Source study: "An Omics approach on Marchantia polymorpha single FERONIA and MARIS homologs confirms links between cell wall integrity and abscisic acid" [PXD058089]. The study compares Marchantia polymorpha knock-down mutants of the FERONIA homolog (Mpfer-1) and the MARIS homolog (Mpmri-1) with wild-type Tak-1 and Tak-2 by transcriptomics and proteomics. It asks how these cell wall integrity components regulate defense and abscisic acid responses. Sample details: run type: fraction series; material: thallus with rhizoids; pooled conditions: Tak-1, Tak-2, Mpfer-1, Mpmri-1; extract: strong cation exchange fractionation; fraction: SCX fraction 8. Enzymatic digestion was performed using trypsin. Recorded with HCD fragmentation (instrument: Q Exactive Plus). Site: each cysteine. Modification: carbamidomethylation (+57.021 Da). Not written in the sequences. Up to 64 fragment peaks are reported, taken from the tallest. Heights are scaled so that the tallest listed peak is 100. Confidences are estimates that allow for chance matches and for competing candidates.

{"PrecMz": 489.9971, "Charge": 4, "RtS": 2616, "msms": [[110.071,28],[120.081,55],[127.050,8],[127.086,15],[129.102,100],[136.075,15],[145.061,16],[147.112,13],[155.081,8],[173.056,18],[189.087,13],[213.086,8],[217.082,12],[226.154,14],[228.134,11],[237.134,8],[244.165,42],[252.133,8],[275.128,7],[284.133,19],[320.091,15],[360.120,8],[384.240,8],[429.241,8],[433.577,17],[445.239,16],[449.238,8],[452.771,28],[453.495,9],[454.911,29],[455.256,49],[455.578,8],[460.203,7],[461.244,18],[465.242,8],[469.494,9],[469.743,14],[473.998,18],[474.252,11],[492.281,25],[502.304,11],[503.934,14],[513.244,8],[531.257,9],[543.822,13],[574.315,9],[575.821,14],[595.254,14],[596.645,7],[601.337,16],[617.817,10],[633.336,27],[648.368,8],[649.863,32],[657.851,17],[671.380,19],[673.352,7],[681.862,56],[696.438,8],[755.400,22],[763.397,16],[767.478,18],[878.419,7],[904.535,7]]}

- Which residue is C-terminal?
  Lysine (K)

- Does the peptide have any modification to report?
  Yes; oxidation on M3 and oxidation on M8.

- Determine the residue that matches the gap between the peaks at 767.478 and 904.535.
  A gap of 137.057 fits histidine (H), residue mass 137.059.

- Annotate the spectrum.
    147.112 y1 +K
  244.165 y2 +P
  455.256 y4 +PN
  228.134 y4^2
  696.438 y6 +LK
  767.478 y7 +A
  384.240 y7^2
  904.535 y8 +H
  452.771 y8^2
  502.304 y9^2 +V
  575.821 y10^2 +M[+15.9949]
  633.336 y11^2 +D
  681.862 y12^2 +P
  454.911 y12^3
  755.400 y13^2 +F
  503.934 y13^3
  173.056 b2 +DG
  320.091 b3 +M[+15.9949]
  595.254 b5 +KF
  129.102 y1-H2O
  226.154 y2-H2O
  543.822 y10-CH4SO^2
  601.337 y11-CH4SO^2
  649.863 y12-CH4SO^2
  673.352 y12-NH3^2
  531.257 b5-CH4SO
  145.061 a2
  473.998 precursor-CH4SO^4
  213.086 internal-PD
  237.134 internal-VH
  360.120 internal-PDM[+15.9949]
  110.071 H immonium
  120.081 F immonium
  474.252 precursor-CH4SO^4 isotope

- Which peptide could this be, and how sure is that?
  DGM[+15.9949]KFPDM[+15.9949]VHALKPNPK [99%]

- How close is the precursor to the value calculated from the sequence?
  The calculated m/z is 489.9972, so the error is -0.2 ppm.

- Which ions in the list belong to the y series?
  y1, y2, y4, y6, y7, y8, y9, y10, y11, y12 and y13.